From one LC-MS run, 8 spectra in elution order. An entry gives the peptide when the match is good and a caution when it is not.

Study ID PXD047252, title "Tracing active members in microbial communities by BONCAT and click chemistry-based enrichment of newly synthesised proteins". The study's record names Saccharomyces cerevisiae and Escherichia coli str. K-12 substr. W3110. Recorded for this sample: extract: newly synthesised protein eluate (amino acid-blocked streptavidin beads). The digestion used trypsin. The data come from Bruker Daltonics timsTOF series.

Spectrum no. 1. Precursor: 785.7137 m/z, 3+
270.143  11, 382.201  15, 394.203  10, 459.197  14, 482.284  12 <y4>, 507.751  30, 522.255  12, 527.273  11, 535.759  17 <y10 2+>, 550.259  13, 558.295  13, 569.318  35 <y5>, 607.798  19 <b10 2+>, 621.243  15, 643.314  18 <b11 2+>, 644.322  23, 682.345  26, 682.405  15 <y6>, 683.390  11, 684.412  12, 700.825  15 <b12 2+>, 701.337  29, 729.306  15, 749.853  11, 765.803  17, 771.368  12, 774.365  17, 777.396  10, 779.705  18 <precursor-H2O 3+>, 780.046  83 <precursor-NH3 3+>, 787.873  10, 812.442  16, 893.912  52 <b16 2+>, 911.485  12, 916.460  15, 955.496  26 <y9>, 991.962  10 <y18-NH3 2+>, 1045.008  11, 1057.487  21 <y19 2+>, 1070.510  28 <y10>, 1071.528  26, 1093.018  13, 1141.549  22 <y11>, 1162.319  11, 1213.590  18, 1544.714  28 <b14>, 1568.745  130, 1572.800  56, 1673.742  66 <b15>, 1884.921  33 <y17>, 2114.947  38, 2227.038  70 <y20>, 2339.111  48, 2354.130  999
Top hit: KLNDDRHYTAADGSEISLHGR
Posterior probability: 99%
Backbone bonds with an ion: 10 of 20
Organism: Escherichia coli
Neutral mass: 2354.119 Da
Order taken from the database: N3-D4, D5-A10, G13-S14, L18-R21

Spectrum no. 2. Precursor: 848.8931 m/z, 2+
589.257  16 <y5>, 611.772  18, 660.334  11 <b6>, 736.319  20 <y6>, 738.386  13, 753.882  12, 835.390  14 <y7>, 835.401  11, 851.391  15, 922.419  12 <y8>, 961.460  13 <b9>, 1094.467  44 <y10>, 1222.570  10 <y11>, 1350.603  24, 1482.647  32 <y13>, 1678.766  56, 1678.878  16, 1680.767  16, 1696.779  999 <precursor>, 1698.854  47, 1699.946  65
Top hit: LTMEKGDSVFSPDDR
Posterior probability: 90%
Backbone bonds with an ion: 8 of 14
Organism: Escherichia coli
Neutral mass: 1695.772 Da
Order taken from the database: L1-T2, M3-E4, S11-R15

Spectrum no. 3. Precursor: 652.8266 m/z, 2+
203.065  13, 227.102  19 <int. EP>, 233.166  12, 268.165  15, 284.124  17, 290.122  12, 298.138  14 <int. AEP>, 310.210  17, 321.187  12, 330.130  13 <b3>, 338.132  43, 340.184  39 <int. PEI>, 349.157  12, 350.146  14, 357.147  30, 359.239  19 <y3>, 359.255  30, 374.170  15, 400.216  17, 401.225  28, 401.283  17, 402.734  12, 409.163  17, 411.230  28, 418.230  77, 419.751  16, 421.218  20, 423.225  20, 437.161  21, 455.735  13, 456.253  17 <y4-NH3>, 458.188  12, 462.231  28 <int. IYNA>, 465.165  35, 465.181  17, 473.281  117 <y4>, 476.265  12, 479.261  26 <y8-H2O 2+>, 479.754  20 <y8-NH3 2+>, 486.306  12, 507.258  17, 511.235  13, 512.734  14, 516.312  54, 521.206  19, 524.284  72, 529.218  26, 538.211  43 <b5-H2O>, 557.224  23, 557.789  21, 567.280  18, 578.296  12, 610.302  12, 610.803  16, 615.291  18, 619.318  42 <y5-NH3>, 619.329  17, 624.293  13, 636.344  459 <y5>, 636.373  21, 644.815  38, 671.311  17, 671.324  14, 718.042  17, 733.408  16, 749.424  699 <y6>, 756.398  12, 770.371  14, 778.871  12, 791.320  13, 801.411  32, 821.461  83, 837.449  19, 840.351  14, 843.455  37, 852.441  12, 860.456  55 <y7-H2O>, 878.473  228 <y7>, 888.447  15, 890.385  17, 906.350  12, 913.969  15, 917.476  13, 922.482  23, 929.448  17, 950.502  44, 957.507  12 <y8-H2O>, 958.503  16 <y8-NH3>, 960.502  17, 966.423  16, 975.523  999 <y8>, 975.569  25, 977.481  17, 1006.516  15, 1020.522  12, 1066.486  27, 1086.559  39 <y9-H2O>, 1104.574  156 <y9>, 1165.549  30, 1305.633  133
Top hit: EAEPEIYNAIR
Posterior probability: 99%
Backbone bonds with an ion: 7 of 10
Organism: Escherichia coli
Neutral mass: 1303.639 Da
Order taken from the database: E1-A2, A9-R11

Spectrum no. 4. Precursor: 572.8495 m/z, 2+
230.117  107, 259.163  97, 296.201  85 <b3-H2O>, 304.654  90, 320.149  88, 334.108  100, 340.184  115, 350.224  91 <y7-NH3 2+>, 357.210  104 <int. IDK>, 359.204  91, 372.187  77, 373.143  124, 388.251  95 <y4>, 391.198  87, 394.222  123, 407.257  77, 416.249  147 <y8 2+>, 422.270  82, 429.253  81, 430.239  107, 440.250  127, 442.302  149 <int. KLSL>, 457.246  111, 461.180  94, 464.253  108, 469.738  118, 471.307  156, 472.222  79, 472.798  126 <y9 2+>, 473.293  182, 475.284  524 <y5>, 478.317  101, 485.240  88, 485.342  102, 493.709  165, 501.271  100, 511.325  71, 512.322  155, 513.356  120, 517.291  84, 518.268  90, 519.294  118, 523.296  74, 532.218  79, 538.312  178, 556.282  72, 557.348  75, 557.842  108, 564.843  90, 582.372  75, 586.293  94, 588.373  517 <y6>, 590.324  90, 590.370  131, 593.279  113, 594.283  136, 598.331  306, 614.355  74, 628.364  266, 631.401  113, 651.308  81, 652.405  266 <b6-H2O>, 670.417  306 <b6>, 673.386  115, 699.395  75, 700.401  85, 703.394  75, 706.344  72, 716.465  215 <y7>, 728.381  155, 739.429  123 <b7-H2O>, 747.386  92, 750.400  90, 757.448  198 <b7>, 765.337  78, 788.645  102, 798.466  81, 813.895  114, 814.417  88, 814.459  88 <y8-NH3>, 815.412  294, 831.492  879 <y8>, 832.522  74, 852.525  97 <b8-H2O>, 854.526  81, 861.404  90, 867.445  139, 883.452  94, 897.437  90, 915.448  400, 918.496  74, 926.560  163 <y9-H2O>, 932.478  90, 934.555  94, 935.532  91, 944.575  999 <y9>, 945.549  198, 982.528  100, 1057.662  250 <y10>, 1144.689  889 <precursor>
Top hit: SIIDKLSLAGK
Posterior probability: 99%
Backbone bonds with an ion: 7 of 10
Organism: Escherichia coli
Neutral mass: 1143.684 Da
Order taken from the database: L8-K11

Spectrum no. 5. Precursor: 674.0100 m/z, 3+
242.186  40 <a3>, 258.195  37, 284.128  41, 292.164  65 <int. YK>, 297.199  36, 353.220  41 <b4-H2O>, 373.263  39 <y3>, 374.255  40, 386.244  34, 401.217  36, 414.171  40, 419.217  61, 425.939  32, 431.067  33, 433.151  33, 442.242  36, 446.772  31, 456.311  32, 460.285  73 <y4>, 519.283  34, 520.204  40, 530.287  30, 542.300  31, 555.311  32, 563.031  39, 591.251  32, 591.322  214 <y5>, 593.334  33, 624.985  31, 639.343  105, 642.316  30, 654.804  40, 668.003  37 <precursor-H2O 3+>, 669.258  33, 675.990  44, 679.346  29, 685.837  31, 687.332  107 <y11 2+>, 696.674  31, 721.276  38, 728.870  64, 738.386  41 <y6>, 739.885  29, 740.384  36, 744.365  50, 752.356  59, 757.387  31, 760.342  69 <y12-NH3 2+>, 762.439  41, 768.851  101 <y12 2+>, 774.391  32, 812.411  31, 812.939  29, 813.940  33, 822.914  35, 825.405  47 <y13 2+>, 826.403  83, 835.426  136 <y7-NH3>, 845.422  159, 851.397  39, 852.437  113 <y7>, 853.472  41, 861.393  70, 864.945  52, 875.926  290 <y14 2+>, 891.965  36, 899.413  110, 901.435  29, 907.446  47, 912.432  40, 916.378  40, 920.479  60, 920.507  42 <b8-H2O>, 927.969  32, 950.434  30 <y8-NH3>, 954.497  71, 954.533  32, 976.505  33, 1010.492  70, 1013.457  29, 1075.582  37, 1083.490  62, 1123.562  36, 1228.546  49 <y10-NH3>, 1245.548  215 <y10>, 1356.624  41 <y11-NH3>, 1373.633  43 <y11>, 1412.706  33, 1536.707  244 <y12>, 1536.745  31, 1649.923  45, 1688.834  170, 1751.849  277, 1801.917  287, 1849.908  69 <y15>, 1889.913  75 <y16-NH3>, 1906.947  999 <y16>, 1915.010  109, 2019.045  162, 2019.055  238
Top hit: IGVTIYKYDDNFMSVVR
Posterior probability: 99%
Backbone bonds with an ion: 12 of 16
Organism: Escherichia coli
Neutral mass: 2019.008 Da
Order taken from the database: Y8-D10, V15-R17

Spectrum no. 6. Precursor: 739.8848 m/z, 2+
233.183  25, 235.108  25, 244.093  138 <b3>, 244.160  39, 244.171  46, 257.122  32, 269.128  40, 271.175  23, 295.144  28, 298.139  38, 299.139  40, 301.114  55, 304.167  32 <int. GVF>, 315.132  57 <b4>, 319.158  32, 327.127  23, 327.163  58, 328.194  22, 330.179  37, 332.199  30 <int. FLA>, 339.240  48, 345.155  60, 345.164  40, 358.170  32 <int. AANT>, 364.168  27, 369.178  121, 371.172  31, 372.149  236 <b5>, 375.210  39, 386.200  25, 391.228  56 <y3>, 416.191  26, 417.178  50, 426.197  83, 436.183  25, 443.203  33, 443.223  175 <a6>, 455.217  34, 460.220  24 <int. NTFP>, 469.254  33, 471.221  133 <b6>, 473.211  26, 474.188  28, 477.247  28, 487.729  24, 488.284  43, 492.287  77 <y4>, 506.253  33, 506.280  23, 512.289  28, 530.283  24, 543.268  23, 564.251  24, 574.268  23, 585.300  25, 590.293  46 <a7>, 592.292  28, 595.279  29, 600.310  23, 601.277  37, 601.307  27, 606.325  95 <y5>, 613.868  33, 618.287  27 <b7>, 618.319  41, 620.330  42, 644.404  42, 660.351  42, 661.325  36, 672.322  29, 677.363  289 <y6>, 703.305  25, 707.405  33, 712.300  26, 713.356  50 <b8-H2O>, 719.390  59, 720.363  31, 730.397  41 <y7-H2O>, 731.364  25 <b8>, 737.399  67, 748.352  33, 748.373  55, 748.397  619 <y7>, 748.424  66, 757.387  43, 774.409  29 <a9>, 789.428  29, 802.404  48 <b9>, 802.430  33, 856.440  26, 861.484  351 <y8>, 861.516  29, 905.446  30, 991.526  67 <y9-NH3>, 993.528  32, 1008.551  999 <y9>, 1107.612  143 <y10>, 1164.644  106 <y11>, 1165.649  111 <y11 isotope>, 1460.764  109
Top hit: DGAAGVFLAANTFPK
Posterior probability: 99%
Backbone bonds with an ion: 10 of 14
Organism: Escherichia coli
Neutral mass: 1477.755 Da
Order taken from the database: D1-A3, F13-K15

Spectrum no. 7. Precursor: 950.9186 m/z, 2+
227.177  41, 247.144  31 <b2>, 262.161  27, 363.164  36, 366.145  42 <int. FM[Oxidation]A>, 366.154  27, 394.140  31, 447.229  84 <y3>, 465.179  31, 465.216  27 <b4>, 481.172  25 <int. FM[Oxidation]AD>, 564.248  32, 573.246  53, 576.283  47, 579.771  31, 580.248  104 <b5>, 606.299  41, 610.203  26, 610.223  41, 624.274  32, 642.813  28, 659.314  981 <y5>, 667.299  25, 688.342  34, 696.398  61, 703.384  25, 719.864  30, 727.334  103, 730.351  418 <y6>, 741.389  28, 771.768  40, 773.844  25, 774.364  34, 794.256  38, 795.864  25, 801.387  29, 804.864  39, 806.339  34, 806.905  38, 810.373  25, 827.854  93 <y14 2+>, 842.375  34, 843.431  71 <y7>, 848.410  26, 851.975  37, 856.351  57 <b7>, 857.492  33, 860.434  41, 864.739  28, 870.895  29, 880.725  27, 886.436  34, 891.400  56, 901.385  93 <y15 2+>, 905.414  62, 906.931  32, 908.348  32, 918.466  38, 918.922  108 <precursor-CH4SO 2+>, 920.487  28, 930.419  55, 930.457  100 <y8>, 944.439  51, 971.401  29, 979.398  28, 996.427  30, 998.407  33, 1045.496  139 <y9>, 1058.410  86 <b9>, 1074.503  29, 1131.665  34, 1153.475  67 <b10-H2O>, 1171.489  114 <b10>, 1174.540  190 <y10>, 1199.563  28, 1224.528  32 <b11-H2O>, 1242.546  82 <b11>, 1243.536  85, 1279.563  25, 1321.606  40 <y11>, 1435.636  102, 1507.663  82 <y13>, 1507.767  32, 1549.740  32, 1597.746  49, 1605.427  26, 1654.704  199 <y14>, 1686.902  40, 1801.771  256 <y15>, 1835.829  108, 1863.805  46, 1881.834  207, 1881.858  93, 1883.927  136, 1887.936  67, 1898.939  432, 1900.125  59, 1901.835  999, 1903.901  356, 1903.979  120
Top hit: VFM[Oxidation]ADFEDSLAPDWNK
Posterior probability: 99%
Backbone bonds with an ion: 12 of 15
Organism: Escherichia coli
Neutral mass: 1899.823 Da
Order taken from the database: P12-D13, W14-K16

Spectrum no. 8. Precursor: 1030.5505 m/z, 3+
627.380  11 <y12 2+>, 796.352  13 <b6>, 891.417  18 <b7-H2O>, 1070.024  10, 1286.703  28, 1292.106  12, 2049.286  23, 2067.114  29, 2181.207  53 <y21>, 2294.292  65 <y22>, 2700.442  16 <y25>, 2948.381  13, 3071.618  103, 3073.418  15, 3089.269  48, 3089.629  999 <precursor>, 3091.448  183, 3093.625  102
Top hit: EFLENYLLTDEGLEAVNKDKPLGAVALK
Posterior probability: 60%
Neutral mass: 3088.630 Da